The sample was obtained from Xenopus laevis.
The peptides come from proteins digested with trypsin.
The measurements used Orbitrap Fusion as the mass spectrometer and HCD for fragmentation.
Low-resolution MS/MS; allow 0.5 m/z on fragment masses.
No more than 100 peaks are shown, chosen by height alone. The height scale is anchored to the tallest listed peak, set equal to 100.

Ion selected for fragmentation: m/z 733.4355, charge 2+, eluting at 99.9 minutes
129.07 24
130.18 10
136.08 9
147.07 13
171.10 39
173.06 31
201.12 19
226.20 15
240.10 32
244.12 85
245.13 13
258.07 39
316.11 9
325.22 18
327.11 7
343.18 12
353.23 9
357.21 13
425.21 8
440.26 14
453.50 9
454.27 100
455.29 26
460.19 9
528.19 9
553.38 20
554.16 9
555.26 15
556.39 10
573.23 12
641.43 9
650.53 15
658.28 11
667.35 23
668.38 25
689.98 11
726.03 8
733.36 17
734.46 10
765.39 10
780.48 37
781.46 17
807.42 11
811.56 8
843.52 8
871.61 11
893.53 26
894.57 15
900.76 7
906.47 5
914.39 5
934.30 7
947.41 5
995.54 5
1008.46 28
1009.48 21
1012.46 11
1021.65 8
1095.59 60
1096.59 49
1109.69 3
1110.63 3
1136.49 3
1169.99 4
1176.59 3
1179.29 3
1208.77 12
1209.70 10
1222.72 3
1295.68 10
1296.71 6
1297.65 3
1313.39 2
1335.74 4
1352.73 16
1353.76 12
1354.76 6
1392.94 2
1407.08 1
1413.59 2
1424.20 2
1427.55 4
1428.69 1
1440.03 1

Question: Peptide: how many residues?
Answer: 14 residues.

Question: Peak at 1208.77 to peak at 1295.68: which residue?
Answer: Gap: 86.91 | Match: serine (S) | Residue mass: 87.03

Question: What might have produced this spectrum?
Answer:
- IGSLSDLLNVPLPK - 0.99

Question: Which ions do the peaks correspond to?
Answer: y1-H2O at 129.07; y1 at 147.07; b2 at 171.10; y2-H2O at 226.20; b3-H2O at 240.10; y2 at 244.12; b3 at 258.07; a4 at 343.18; b4-H2O at 353.23; y3 at 357.21; b5-H2O at 440.26; y4 at 454.27; y4 isotope at 455.29; y5 at 553.38; b6-H2O at 555.26; b6 at 573.23; a7 at 658.28; y6 at 667.35; y7 at 780.48; y7 isotope at 781.46; y8 at 893.53; y8 isotope at 894.57; b10-NH3 at 995.54; y9 at 1008.46; y9 isotope at 1009.48; b10 at 1012.46; y10 at 1095.59; y10 isotope at 1096.59; b11 at 1109.69; b11 isotope at 1110.63; y11 at 1208.77; y11 isotope at 1209.70; b12 at 1222.72; y12 at 1295.68; y12 isotope at 1296.71; y13-NH3 at 1335.74; y13 at 1352.73; y13 isotope at 1353.76

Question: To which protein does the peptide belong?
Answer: Elongin-A isoform X1 (LOC108716910, A0A8J0VBB1), residues 314 to 327; the same sequence is also encoded elsewhere (other genes: 1).

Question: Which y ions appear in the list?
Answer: y1, y2, y3, y4, y5, y6, y7, y8, y9, y10, y11, y12 and y13.